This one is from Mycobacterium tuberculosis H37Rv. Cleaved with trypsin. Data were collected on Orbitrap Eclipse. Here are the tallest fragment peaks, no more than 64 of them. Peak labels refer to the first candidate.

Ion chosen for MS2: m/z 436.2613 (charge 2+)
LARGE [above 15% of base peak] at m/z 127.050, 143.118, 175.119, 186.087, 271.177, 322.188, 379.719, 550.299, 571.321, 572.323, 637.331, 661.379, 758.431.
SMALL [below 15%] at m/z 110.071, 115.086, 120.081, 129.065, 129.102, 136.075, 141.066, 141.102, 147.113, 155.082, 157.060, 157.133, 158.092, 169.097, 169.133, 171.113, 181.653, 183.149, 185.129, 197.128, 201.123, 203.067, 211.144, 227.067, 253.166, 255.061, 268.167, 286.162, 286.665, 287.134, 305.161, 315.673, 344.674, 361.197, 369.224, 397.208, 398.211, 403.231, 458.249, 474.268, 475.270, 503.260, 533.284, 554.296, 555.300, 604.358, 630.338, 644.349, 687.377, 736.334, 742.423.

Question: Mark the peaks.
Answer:
120.081	imm. F
129.102	y1-H2O
147.113	y1
183.149	a2
211.144	b2
268.167	b3
361.197	GFR internal
379.719	y7++
458.249	PGFR internal
555.300	PGFRP internal
604.358	y5
644.349	y6-NH3
661.379	y6
758.431	y7

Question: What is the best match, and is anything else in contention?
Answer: LPGFRPGK [very likely]
Apparently also in the isolation window: GAGIPAVER, 2+, precursor 435.25. Ions: b2 129.065, y1 175.119, b3 186.087, y3 403.231, y4 474.268, y5 571.321